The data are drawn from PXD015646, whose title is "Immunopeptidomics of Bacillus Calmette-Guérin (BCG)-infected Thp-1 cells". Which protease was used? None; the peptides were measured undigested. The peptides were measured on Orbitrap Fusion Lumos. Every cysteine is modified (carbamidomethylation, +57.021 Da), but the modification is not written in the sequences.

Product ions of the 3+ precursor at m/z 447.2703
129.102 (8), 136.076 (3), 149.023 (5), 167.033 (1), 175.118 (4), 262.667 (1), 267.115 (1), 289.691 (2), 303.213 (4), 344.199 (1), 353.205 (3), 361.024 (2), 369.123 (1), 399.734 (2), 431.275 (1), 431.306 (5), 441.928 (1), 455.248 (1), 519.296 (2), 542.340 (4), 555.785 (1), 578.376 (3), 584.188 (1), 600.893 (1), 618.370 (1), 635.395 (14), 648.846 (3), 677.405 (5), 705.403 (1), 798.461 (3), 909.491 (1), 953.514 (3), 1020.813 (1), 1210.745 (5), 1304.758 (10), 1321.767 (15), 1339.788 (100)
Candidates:
1) ERKKYGFKKR, probability 0.99
Modifications: none
Formula: C61H102N20O14
Share of listed intensity explained: 75%
Cleavages seen: 7 of 9
Protein match: PHD finger-like domain-containing protein 5A (PHF5A, Q7RTV0)
Protein positions: 101-110
Stretches of unproven order: R2-K4
Fragment assignments: 136.076 (imm. Y), 175.118 (y1), 262.667 (b4-H2O^2+), 289.691 (y4^2+), 303.213 (y2), 344.199 (b5-H2O^2+), 353.205 (b5^2+), 399.734 (y6^2+), 431.306 (y3), 455.248 (b7^2+), 519.296 (b8^2+), 542.340 (b4), 578.376 (y4), 618.370 (y5-NH3), 635.395 (y5), 677.405 (a5), 705.403 (b5), 798.461 (y6), 909.491 (b7), 1210.745 (y9), 1339.788 (prec)